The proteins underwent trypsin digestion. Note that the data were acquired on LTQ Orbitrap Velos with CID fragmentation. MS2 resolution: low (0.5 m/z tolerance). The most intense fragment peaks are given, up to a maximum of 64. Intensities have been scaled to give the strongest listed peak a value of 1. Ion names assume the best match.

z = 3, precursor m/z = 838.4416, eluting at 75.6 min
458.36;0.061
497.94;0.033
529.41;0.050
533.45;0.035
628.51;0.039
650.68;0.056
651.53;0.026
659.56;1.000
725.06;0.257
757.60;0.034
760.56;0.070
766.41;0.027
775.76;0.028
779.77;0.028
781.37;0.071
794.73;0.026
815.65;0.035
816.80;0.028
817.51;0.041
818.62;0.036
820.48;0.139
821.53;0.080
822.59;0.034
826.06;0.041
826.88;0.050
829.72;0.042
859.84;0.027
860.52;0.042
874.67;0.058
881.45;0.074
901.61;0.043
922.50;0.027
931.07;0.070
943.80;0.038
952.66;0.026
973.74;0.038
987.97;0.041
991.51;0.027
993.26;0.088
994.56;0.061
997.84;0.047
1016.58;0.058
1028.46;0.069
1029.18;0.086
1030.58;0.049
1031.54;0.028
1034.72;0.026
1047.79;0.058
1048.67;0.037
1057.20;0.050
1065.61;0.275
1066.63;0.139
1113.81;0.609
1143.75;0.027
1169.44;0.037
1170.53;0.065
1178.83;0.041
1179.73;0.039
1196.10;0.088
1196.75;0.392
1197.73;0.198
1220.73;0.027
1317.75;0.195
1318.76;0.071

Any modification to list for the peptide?
Yes, it carries oxidation on M14.

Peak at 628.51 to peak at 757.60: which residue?
Here the gap is 129.09, a match for glutamate (E) with its residue mass of 129.04.

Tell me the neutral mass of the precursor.
2512.303 Da [(m/z − 1.00728) × 3].

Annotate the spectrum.
458.36: y4+; 529.41: y5+; 628.51: y6+; 659.56: y13++; 725.06: y14++; 757.60: y7+; 760.56: y15++; 766.41: b7+; 874.67: y17++; 881.45: b8+; 901.61: y9+; 931.07: y18++; 993.26: b19++; 994.56: b9+; 1016.58: y10+; 1065.61: b10+; 1066.63: b10+ iso1; 1113.81: b22++; 1196.75: b11+; 1197.73: b11+ iso1; 1220.73: y12+; 1317.75: y13+; 1318.76: y13+ iso1

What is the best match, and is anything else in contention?
  TPDLIILDIAMPGM(ox)DGSEVAGILR (almost certain, 99%)

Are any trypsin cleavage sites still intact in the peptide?
There are none.

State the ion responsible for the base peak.
It is y13++ at m/z 659.56: the last 13 residues (PGMDGSEVAGILR), charge 2+.

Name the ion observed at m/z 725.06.
That's y14++ at m/z 725.06, in other words the last 14 residues (MPGMDGSEVAGILR), charge 2+.